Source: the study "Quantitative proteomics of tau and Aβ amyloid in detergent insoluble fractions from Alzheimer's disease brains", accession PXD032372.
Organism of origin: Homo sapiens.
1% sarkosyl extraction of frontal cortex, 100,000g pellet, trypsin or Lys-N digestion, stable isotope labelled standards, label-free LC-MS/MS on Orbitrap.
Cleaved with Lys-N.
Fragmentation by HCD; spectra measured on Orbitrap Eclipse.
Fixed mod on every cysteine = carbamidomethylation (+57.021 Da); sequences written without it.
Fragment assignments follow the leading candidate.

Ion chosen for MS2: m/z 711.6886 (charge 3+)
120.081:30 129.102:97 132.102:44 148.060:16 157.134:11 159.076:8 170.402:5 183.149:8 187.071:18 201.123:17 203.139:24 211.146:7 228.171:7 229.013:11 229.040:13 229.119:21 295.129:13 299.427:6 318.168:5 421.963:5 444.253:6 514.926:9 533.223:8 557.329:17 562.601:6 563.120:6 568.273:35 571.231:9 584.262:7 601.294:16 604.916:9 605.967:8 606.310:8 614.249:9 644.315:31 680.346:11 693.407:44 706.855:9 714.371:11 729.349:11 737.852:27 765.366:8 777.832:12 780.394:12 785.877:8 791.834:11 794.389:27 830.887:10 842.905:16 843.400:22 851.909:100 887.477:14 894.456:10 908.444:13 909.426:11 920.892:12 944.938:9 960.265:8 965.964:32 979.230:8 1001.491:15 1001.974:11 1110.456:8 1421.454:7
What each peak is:
132.102: y_1
203.139: y_2
318.168: y_3
228.171: b_2
557.329: b_5
887.477: b_8
444.253: b_8^2+
680.346: b_12^2+
737.852: b_13^2+
794.389: b_14^2+
851.909: b_15^2+
908.444: b_16^2+
965.964: b_17^2+
1001.491: b_18^2+
944.938: y_17-NH3^2+
211.146: b_2-NH3
729.349: b_13-NH3^2+
785.877: b_14-NH3^2+
842.905: b_15-H2O^2+
843.400: b_15-NH3^2+
Proposed sequence: KVETVKSDNKDDDIDIDAI 99%
Modifications: none
Formula: C89H149N23O37
Precursor mass error: -2.1 ppm
Cleavages seen: 10 of 18
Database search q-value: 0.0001
Order taken from the database: K1-V2, E3-V5, K6-D8, N9-D12